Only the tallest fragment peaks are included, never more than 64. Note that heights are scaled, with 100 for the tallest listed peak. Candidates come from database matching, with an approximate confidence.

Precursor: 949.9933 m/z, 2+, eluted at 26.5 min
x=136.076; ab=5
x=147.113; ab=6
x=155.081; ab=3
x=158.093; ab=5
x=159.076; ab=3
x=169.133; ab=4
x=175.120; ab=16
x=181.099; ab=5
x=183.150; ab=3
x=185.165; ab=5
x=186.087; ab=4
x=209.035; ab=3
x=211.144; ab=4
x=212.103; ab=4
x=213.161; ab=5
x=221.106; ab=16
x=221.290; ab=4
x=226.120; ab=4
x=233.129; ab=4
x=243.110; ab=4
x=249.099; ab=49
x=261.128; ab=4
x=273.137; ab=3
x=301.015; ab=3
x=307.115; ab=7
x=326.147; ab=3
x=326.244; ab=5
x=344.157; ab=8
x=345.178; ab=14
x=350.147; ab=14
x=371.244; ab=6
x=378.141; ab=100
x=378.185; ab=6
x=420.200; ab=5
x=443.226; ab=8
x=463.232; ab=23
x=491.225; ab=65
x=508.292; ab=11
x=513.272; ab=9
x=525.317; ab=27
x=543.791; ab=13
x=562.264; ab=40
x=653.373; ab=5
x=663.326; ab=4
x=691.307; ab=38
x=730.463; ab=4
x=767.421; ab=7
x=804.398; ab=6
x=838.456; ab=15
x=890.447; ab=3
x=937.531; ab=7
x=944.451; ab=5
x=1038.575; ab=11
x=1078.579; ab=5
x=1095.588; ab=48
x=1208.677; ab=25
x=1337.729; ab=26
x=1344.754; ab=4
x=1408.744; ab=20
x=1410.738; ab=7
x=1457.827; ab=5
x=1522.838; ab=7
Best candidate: (pyro)-QHELAELGTVANQPGPVR
Estimated confidence: 99%
Chemical formula: C82H131N25O27; Calculated mass: 1897.9646 Da; Precursor mass error: +3.9 ppm; Source protein: DUF3209 domain-containing protein (NITMOv2_1591, A0A0K2GAP3); Protein's organism: Nitrospira moscoviensis; Neutral mass: 1897.972 Da; Order not shown by the fragments: Q1-H2, P14-G15, P16-V17
Identified fragments: PG internal at 155.08, y1-NH3 at 158.09, GT internal at 159.08, y1 at 175.12, AN internal at 186.09, a2 at 221.11, QP internal at 226.12, NQ internal at 243.11, b2 at 249.10, a3 at 350.15, y3 at 371.24, b3 at 378.14, a4 at 463.23, b4 at 491.23, y5-NH3 at 508.29, y5 at 525.32, b5 at 562.26, y6 at 653.37, b6 at 691.31, y7 at 767.42, b7 at 804.40, y8 at 838.46, y9 at 937.53, b9-H2O at 944.45, y10 at 1038.58, y11-NH3 at 1078.58, y11 at 1095.59, y12 at 1208.68, y13 at 1337.73, y14 at 1408.74

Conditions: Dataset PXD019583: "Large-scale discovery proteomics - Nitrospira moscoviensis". Organism(s): Nitrospira moscoviensis. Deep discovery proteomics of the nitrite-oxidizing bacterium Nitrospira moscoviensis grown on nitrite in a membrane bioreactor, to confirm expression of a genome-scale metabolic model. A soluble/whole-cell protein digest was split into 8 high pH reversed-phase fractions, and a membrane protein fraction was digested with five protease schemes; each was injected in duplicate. Sample details: strain: M-1; genome: NZ_CP011801.1; material: cells; medium: NOB mineral salts medium with nitrite; setting: membrane bioreactor, steady state; extract: membrane protein fraction (DDM solubilised). The proteins underwent trypsin digestion. Mass spectrometer: Q Exactive.